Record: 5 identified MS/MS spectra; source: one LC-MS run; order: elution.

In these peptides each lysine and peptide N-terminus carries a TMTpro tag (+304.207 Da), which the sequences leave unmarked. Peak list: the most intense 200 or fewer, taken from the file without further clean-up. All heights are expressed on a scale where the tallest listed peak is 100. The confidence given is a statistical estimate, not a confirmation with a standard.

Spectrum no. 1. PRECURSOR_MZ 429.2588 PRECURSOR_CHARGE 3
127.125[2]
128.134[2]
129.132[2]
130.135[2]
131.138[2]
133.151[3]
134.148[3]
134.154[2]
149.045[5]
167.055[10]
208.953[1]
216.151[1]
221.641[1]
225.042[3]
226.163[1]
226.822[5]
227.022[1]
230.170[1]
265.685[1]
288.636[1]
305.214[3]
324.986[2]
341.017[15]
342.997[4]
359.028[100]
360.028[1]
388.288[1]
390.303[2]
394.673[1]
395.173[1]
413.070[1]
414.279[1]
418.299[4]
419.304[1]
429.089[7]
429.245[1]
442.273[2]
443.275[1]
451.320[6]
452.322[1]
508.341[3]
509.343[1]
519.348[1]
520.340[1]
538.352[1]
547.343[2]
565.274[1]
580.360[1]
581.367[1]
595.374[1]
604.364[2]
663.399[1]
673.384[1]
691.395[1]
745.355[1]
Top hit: LEGSSGK - 90%
Bond coverage: 6 of 6 | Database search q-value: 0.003 | Order not shown by the fragments: none
Explained peaks: y1 +K 451.320, y1++ 226.163, y2 +G 508.341, y3 +S 595.374, b1 +L 418.299, b2 +E 547.343, b3 +G 604.364, b4 +S 691.395, b4-H2O 673.384, a1 390.303, a2 519.348, a4 663.399, intact tag 305.214, reporter ion 127.125, reporter ion 128.134, reporter ion 129.132, reporter ion 130.135, reporter ion 131.138, reporter ion 133.151, reporter ion 134.148, reporter ion 134.154, b1 isotope 419.304, y1 isotope 452.322, y2 isotope 509.343

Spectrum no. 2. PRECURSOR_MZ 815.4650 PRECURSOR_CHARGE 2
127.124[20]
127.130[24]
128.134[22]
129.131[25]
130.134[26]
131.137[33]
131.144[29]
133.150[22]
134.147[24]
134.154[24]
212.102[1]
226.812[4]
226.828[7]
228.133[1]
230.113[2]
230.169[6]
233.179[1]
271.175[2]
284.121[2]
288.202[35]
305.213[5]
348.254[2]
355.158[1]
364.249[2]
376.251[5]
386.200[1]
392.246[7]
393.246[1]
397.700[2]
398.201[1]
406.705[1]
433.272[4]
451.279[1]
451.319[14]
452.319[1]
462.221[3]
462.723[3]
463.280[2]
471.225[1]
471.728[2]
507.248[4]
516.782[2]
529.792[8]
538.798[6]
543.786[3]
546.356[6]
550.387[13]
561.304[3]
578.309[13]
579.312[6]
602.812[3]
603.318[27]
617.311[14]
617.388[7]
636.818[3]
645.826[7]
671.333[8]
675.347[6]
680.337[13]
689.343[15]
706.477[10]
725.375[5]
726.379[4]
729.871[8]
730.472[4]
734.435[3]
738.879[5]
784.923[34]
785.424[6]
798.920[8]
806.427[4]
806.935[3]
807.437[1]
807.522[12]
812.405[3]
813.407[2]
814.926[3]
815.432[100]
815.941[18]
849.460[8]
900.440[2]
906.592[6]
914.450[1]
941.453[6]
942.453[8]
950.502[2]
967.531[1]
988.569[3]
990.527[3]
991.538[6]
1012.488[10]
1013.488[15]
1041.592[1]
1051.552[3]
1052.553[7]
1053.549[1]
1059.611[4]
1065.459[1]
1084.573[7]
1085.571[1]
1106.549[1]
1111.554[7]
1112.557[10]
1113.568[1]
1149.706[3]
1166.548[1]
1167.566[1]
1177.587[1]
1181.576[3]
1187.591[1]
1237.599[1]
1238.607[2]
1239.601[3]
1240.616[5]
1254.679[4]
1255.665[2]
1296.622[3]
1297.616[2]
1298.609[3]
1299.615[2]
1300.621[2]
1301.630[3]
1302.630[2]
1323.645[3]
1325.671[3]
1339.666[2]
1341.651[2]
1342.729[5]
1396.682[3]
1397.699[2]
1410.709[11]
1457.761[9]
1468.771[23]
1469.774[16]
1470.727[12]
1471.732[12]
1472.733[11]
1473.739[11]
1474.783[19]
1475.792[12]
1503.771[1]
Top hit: AGIAINGSAPADIR - 90%
Bond coverage: 8 of 13 | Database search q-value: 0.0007 | Order not shown by the fragments: N6-S8, P10-D12, I13-R14
Explained peaks: y2 +IR 288.202, y11 1084.573, y13 +GI 1254.679, b1 +A 376.251, b2 +G 433.272, b3 +I 546.356, b4 +A 617.388, b5 +I 730.472, b8 +NGS 988.569, b9 +A 1059.611, b12 +PAD 1342.729, y2-NH3 271.175, y3-NH3 386.200, b9-H2O 1041.592, a1 348.254, intact tag 305.213, reporter ion 127.124, reporter ion 127.130, reporter ion 128.134, reporter ion 129.131, reporter ion 130.134, reporter ion 131.137, reporter ion 131.144, reporter ion 133.150, reporter ion 134.147, reporter ion 134.154, y11 isotope 1085.571

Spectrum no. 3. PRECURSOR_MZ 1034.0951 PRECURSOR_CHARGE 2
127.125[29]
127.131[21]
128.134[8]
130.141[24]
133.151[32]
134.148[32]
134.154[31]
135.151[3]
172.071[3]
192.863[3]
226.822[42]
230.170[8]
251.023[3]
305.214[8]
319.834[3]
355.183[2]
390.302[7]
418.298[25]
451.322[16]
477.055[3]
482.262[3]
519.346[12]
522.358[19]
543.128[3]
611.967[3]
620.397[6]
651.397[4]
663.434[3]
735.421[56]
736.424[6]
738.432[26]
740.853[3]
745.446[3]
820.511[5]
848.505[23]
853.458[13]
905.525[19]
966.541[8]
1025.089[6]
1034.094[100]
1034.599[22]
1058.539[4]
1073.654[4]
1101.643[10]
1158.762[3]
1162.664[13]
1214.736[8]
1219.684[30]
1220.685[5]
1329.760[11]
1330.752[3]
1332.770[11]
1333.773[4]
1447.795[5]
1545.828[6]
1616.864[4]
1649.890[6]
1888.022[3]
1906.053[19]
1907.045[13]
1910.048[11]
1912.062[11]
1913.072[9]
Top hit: LTTDIGPVIDSEAK - 99%
Bond coverage: 12 of 13 | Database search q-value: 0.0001 | Order not shown by the fragments: P7-V8
Explained peaks: y1 +K 451.322, y2 +A 522.358, y3 +E 651.397, y4 +S 738.432, y5 +D 853.458, y6 +I 966.541, y8 +PV 1162.664, y9 +G 1219.684, y10 +I 1332.770, y11 +D 1447.795, y13 +TT 1649.890, b1 +L 418.298, b2 +T 519.346, b3 +T 620.397, b4 +D 735.421, b5 +I 848.505, b6 +G 905.525, b8 +PV 1101.643, b9 +I 1214.736, b10 +D 1329.760, b12 +SE 1545.828, b13 +A 1616.864, a1 390.302, a5 820.511, a8 1073.654, parent-H2O++ 1025.089, parent++ 1034.094, intact tag 305.214, reporter ion 127.125, reporter ion 127.131, reporter ion 128.134, reporter ion 130.141, reporter ion 133.151, reporter ion 134.148, reporter ion 134.154, reporter ion 135.151, b4 isotope 736.424, parent++ isotope 1034.599, y9 isotope 1220.685, b10 isotope 1330.752, y10 isotope 1333.773

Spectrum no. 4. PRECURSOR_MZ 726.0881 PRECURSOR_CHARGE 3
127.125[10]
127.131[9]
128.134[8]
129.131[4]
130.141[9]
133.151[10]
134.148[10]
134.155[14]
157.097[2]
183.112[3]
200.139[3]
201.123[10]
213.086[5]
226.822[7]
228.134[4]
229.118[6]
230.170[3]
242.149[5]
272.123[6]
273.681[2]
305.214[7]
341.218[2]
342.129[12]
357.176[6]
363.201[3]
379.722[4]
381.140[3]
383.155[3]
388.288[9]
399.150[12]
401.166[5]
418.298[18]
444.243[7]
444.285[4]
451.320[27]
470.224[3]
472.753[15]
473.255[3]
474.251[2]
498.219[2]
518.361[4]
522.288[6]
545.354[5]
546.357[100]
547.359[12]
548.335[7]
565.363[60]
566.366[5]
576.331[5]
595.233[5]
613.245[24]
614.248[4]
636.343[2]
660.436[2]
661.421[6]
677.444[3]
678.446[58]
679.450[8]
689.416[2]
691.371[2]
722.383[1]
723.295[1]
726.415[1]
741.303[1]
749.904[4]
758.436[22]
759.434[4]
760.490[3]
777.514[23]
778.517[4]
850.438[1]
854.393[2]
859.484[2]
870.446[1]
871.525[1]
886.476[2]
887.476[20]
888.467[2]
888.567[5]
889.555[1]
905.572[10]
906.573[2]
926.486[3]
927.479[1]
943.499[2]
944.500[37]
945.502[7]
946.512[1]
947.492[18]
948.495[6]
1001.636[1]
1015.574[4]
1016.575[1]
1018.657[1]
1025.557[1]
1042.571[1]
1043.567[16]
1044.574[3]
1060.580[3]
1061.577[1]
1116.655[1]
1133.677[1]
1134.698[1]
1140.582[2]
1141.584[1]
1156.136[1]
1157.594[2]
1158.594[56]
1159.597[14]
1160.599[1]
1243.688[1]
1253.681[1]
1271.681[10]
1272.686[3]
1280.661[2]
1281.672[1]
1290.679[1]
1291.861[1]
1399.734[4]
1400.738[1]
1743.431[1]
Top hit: LQPDEGVDIQVLNK - 99%
Bond coverage: 12 of 13 | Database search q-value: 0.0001 | Order not shown by the fragments: P3-D4
Explained peaks: y1 +K 451.320, y2 +N 565.363, y3 +L 678.446, y4 +V 777.514, y5 +Q 905.572, y6 +I 1018.657, y7 +D 1133.677, b1 +L 418.298, b2 +Q 546.357, b4 +PD 758.436, b5 +E 887.476, b6 +G 944.500, b7 +V 1043.567, b8 +D 1158.594, b9 +I 1271.681, b10 +Q 1399.734, y2-NH3 548.335, y3-H2O 660.436, y3-NH3 661.421, y4-NH3 760.490, y6-NH3 1001.636, y7-NH3 1116.655, b5-NH3 870.446, b6-H2O 926.486, b7-H2O 1025.557, b8-H2O 1140.582, a2 518.361, a5 859.484, a7 1015.574, a9 1243.688, int. GV 157.097, int. QV-CO 200.139, int. DI-CO 201.123, int. PD 213.086, int. QV 228.134, int. DI 229.118, int. IQ 242.149, int. GVD 272.123, int. IQV 341.218, int. PDE 342.129, int. DIQ 357.176, int. PDEG 399.150, int. DEGV 401.166, int. PDEGV 498.219, int. PDEGVD 613.245, intact tag 305.214, reporter ion 127.125, reporter ion 127.131, reporter ion 128.134, reporter ion 129.131, reporter ion 130.141, reporter ion 133.151, reporter ion 134.148, reporter ion 134.155, b2 isotope 547.359, y2 isotope 566.366, int. PDEGVD isotope 614.248, y3 isotope 679.450, b4 isotope 759.434, y4 isotope 778.517, y5 isotope 906.573, b6 isotope 945.502, b6 2nd isotope 946.512, a7 isotope 1016.575, b7 isotope 1044.574, b8-H2O isotope 1141.584, b8 isotope 1159.597, b8 2nd isotope 1160.599, b9 isotope 1272.686, b10 isotope 1400.738

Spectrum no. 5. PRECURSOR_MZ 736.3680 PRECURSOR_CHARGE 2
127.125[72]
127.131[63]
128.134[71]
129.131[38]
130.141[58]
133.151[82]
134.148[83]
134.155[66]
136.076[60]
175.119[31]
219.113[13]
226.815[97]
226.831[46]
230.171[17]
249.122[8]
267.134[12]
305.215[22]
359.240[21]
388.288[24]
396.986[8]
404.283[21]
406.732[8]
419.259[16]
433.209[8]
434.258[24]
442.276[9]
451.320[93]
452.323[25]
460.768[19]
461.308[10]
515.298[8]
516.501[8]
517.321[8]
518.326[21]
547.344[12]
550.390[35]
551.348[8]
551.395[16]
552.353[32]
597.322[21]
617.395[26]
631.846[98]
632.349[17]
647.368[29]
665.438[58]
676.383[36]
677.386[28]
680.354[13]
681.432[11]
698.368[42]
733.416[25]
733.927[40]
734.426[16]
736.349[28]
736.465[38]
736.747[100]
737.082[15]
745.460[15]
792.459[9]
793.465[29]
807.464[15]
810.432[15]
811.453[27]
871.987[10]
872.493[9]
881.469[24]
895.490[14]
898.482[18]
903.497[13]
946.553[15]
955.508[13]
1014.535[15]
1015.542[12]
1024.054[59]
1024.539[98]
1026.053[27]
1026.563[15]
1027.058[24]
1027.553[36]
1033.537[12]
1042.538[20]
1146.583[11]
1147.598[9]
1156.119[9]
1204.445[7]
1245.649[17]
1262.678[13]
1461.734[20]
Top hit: EYTLSGSYTF - 99%
Bond coverage: 8 of 9 | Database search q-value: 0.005 | Order not shown by the fragments: T9-F10
Explained peaks: y2 +TF 267.134, b1 +E 434.258, b2 +Y 597.322, b3 +T 698.368, b4 +L 811.453, b5 +S 898.482, b6 +G 955.508, b7 +S 1042.538, y2-H2O 249.122, b3-H2O 680.354, imm(Y) 136.076, intact tag 305.215, reporter ion 127.125, reporter ion 127.131, reporter ion 128.134, reporter ion 129.131, reporter ion 130.141, reporter ion 133.151, reporter ion 134.148, reporter ion 134.155
Looks chimeric with: NVVITDVNEYRLELAR (3+), giving y1 175.119, y3 359.240, b2 518.326, b3 617.395, b6 946.553, y10 1262.678

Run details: The proteins were cleaved with trypsin. Instrument: Orbitrap Fusion Lumos.